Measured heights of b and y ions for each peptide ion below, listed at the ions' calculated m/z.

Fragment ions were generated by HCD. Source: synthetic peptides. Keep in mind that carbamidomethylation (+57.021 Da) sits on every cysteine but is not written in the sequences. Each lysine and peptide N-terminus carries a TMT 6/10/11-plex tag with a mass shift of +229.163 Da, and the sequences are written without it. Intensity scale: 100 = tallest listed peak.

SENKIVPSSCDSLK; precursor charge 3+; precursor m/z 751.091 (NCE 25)
376.276	6	y1+
446.245	2	b2+
459.276	5	b4++
489.360	2	y2+
515.818	18	b5++
560.288	1	b3+
561.787	13	y8++
565.353	100	b6++
576.392	14	y3+
611.321	2	y9++
613.879	1	b7++
657.395	3	b8++
691.419	2	y4+
700.911	2	b9++
780.926	2	b10++
838.440	16	b11++
846.492	1	y11++
851.449	2	y5+
881.956	3	b12++
903.513	3	y12++
938.481	5	y6+
968.035	2	y13++
1025.513	2	y7+
1030.630	2	b5+
1122.566	49	y8+
1129.698	7	b6+
1221.635	3	y9+

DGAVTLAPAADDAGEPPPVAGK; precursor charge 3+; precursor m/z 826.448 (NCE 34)
345.197	3	b1+
350.731	15	y5++
376.276	3	y1+
399.258	74	y6++
433.297	12	y2+
447.784	100	y7++
473.256	5	b3+
504.334	21	y3+
572.324	11	b4+
603.403	5	y4+
673.372	15	b5+
700.456	29	y5+
786.456	28	b6+
797.508	22	y6+
857.493	74	b7+
894.561	63	y7+
1023.604	1	y8+
1025.583	4	b9+
1080.625	3	y9+
1096.620	2	b10+
1211.647	3	b11+
1326.674	3	b12+
1397.711	1	b13+
1454.732	2	b14+
1583.775	11	b15+

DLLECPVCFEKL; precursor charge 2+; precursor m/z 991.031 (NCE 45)
345.197	100	b1+
458.281	49	b2+
489.360	13	y2+
571.365	30	b3+
618.402	6	y3+
700.408	24	b4+
765.471	5	y4+
860.439	12	b5+
925.501	5	y5+
1024.570	1	y6+
1056.560	3	b7+
1121.623	4	y7+
1216.590	1	b8+

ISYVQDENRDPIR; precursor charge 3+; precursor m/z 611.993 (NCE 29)
175.119	8	y1+
343.254	1	b1+
385.256	41	y3+
385.717	5	y6++
450.238	10	y7++
593.350	4	b3+
667.849	1	b9++
692.418	3	b4+
725.362	100	b10++
746.363	3	y12++
773.889	2	b11++
820.477	1	b5+
830.431	11	b12++
935.504	6	b6+
1064.546	2	b7+

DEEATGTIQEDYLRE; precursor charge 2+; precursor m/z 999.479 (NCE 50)
148.060	2	y1+
304.162	14	y2+
345.197	100	b1+
417.246	5	y3+
474.240	48	b2+
580.309	21	y4+
603.282	55	b3+
674.319	24	b4+
695.336	3	y5+
775.367	10	b5+
832.389	15	b6+
933.436	7	b7+